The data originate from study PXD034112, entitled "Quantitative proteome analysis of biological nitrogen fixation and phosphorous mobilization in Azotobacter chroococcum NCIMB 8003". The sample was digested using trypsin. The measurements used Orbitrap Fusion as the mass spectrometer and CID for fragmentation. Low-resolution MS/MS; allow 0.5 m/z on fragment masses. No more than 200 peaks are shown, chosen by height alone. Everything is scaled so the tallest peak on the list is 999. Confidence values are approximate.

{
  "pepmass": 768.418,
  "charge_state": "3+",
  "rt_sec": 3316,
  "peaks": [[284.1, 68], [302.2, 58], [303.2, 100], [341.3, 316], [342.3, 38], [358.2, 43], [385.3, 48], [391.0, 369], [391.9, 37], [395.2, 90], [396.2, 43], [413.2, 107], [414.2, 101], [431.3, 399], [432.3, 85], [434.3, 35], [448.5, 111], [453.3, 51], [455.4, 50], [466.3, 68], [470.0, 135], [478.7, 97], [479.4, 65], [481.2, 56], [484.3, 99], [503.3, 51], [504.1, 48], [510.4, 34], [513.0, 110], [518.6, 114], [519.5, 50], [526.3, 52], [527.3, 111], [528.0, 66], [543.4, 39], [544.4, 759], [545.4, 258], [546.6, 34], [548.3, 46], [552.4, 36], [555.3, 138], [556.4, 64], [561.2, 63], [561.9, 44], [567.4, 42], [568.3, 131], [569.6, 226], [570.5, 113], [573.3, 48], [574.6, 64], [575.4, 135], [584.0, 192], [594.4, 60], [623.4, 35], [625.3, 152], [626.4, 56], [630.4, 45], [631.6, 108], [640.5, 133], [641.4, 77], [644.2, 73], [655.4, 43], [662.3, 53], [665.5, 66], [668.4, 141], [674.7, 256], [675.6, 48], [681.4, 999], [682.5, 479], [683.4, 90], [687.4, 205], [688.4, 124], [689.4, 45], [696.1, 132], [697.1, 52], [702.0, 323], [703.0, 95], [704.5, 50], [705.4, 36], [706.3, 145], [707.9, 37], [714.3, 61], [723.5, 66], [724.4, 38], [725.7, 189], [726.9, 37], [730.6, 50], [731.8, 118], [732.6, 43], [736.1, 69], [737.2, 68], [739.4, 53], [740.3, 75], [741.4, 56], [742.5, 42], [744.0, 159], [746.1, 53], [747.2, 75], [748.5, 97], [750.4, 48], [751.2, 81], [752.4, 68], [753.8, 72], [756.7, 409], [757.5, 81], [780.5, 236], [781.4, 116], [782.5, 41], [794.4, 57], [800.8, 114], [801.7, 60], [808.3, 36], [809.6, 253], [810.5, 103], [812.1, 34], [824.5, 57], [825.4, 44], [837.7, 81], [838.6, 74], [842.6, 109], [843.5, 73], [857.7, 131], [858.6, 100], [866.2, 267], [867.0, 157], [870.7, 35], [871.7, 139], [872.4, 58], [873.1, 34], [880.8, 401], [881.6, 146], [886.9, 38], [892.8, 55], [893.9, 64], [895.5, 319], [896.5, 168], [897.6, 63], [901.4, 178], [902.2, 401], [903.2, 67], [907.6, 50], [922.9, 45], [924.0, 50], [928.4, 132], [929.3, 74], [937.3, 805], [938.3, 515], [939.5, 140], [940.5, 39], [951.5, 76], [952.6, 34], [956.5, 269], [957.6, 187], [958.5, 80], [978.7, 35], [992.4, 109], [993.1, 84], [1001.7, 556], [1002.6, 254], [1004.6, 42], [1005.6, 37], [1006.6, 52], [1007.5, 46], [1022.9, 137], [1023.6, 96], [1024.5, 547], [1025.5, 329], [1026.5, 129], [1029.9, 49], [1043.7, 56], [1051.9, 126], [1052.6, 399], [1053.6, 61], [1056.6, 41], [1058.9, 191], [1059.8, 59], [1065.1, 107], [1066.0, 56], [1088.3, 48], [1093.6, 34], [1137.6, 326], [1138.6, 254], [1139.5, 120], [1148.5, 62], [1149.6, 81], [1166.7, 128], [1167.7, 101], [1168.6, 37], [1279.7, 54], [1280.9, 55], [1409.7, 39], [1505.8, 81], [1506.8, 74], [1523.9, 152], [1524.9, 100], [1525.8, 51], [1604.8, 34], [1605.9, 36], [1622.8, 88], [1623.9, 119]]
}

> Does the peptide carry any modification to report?
None.

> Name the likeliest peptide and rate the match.
EATEAAIRNPLLEDVHLQGAR
ID confidence: very strong
Lower-ranked matches: none

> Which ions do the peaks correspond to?
* 681.4 = y6
* 937.3 = y17++ or b17++
* 544.4 = y5
* 1001.7 = y18++
* 1024.5 = y9
* 682.5 = y6 isotope
* 880.8 = b16++
* 431.3 = y4 or b4
* 391.0 = y7++
* 1025.5 = y9 isotope
* 1137.6 = y10
* 702.0 = y19+++
* 895.5 = y8
* 341.3 = y6++
* 956.5 = b9
* 866.2 = y15++
* 545.4 = y5 isotope
* 674.7 = y12++
* 1138.6 = y10 isotope
* 809.6 = y14++
* 780.5 = y7
* 569.6 = y10++
* 584.0 = b11++
* 957.6 = b9 isotope
* 896.5 = y8 isotope
* 1523.9 = b14
* 668.4 = b7-H2O or y18+++
* 555.3 = b6-H2O
* 640.5 = b12++
* 1166.7 = b11
* 731.8 = y13++
* 781.4 = y7 isotope
* 527.3 = b10++ or y5-NH3
* 448.5 = y8++
* 513.0 = y9++
* 842.6 = b8
* 631.6 = b12-H2O++
* 1065.1 = b20++
* 413.2 = b4-H2O or y4-H2O
* 1167.7 = b11 isotope
* 1524.9 = b14 isotope
* 303.2 = y3
* 484.3 = b5-H2O
* 1622.8 = b15
* 1505.8 = b14-H2O
* 843.5 = b8 isotope
* 284.1 = b3-H2O
* 556.4 = b6-H2O isotope
* 302.2 = b3
* 824.5 = b8-H2O
* 1280.9 = b12 isotope
* 1279.7 = b12
* 1006.6 = y9-H2O
* 573.3 = b6